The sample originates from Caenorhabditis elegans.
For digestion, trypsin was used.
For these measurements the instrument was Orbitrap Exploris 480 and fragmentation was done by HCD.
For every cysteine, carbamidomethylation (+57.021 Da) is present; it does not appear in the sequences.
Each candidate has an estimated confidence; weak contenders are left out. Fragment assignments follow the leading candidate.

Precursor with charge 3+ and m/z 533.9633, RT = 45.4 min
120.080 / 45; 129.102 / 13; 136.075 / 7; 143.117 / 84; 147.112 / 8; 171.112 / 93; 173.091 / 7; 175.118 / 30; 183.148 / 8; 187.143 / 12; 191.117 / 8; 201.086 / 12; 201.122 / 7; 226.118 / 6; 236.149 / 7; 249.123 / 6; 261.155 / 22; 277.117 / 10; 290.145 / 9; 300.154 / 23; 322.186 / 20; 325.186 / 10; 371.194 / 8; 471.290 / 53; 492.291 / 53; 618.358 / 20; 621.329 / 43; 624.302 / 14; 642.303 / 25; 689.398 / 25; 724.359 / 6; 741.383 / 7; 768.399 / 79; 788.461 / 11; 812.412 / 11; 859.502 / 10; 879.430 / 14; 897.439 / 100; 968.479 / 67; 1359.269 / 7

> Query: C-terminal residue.
Residue: lysine (K).

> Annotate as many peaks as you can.
m/z 147.112: y1
m/z 261.155: y2
m/z 471.290: y4
m/z 236.149: y4^2
m/z 618.358: y5
m/z 689.398: y6
m/z 788.461: y7
m/z 859.502: y8
m/z 642.303: b6
m/z 741.383: b7
m/z 812.412: b8
m/z 129.102: y1-18
m/z 624.302: b6-18
m/z 724.359: b7-17
m/z 183.148: a2
m/z 325.186: PIN internal
m/z 120.080: F immonium

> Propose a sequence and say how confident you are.
  LPESNTVAVAFPINK [high]

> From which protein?
Phenylalanine--tRNA ligase beta subunit (fars-3, Q19713), residues 382 to 396.